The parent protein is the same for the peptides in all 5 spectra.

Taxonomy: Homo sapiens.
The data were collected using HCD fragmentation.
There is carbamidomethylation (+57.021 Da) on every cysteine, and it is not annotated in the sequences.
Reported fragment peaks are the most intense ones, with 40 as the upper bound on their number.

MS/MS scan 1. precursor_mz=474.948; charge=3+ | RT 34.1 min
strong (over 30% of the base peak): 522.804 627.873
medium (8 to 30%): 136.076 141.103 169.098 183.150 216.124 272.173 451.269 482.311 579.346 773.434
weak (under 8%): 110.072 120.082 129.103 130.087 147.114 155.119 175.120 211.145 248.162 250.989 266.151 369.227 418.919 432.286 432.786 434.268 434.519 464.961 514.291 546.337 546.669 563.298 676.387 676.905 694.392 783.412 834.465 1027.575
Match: APPLPPRPDLPPR
Match probability: 0.99
Next best: nothing close
Ions assigned:
175.120  y_1
272.173  y_2
369.227  y_3
482.311  y_4
694.392  y_6
522.804  y_9^2
579.346  y_10^2
627.873  y_11^2
418.919  y_11^3
451.269  y_12^3
169.098  b_2
266.151  b_3
1027.575  y_9-NH3
514.291  y_9-NH3^2
141.103  a_2
183.150  PL-CO internal
211.145  PL internal
563.298  PPRPD internal

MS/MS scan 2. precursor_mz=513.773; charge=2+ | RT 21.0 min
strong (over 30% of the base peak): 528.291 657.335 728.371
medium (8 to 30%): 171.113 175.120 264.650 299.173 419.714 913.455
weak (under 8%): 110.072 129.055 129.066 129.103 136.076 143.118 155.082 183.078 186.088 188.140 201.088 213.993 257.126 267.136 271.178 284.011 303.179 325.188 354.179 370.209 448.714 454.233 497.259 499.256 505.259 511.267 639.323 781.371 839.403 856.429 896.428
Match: LGQAEPQQR
Match probability: 0.99
Next best: nothing close
Ions assigned:
175.120  y_1
303.179  y_2
528.291  y_4
264.650  y_4^2
657.335  y_5
728.371  y_6
856.429  y_7
913.455  y_8
171.113  b_2
299.173  b_3
370.209  b_4
499.256  b_5
511.267  y_4-NH3
639.323  y_5-H2O
839.403  y_7-NH3
419.714  y_7-H2O^2
896.428  y_8-NH3
448.714  y_8-NH3^2
143.118  a_2
271.178  a_3
505.259  prec-NH3^2
183.078  AE-H2O internal
186.088  GQ internal
201.088  AE internal
257.126  QQ internal
354.179  PQQ internal

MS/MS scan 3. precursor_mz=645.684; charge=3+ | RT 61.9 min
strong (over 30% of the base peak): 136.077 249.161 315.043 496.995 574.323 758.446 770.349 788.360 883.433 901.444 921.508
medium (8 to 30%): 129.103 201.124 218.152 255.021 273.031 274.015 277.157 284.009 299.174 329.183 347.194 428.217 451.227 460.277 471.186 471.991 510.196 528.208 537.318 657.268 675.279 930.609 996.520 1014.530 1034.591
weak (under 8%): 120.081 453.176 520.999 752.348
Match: GPGGSGDFLLIYLANLEAK
Match probability: 0.98
Next best: nothing close
Ions assigned:
218.152  y_2
347.194  y_3
460.277  y_4
574.323  y_5
758.446  y_7
921.508  y_8
1034.591  y_9
528.208  b_7
675.279  b_8
788.360  b_9
901.444  b_10
1014.530  b_11
129.103  y_1-H2O
201.124  y_2-NH3
329.183  y_3-H2O
510.196  b_7-H2O
657.268  b_8-H2O
770.349  b_9-H2O
883.433  b_10-H2O
996.520  b_11-H2O
249.161  IY-CO internal
277.157  IY internal
299.174  LAN internal
428.217  ANLE internal
471.186  PGGSGD internal
120.081  immonium F
136.077  immonium Y

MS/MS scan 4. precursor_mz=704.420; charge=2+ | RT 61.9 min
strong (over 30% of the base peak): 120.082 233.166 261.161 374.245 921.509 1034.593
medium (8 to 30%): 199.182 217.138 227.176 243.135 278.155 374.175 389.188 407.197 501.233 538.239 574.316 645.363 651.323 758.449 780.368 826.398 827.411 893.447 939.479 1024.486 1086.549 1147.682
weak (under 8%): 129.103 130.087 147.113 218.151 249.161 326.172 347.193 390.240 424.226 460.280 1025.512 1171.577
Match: FLLIYLANLEAK
Match probability: 0.99
Next best: nothing close
Ions assigned:
147.113  y_1
218.151  y_2
347.193  y_3
460.280  y_4
574.316  y_5
645.363  y_6
758.449  y_7
921.509  y_8
1034.593  y_9
1147.682  y_10
261.161  b_2
374.245  b_3
129.103  y_1-H2O
130.087  y_1-NH3
233.166  a_2
199.182  LL-CO internal
227.176  LL internal
243.135  LE internal
390.240  LIY internal
120.082  immonium F

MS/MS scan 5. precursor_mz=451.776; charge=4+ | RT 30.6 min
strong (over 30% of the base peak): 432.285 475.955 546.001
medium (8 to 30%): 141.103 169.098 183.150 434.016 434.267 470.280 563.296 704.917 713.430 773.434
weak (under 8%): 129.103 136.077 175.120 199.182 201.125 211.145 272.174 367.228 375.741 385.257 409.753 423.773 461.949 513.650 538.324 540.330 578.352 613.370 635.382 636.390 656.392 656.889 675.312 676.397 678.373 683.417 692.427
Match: APPLPPRPDLPPRKPR
Match probability: 0.99
Next best: nothing close
Ions assigned:
175.120  y_1
272.174  y_2
375.741  y_6^2
432.285  y_7^2
538.324  y_9^2
713.430  y_12^2
475.955  y_12^3
513.650  y_13^3
546.001  y_14^3
409.753  y_14^4
578.352  y_15^3
434.016  y_15^4
169.098  b_2
367.228  y_6-NH3^2
423.773  y_7-NH3^2
656.392  y_11-NH3^2
704.917  y_12-NH3^2
141.103  a_2
183.150  PL-CO internal
211.145  PL internal
563.296  PPRPD internal
434.267  y_15^4 isotope
656.889  y_11-NH3^2 isotope

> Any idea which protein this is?
E3 ubiquitin-protein ligase CBL-C (CBLC, Q9ULV8).

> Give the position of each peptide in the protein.
GPGGSGDFLLIYLANLEAK (72-90), FLLIYLANLEAK (79-90), LGQAEPQQR (322-330), APPLPPRPDLPPR (433-445), APPLPPRPDLPPRKPR (433-448).

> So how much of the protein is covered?
They cover 9% of the protein, 44 of its 474 residues.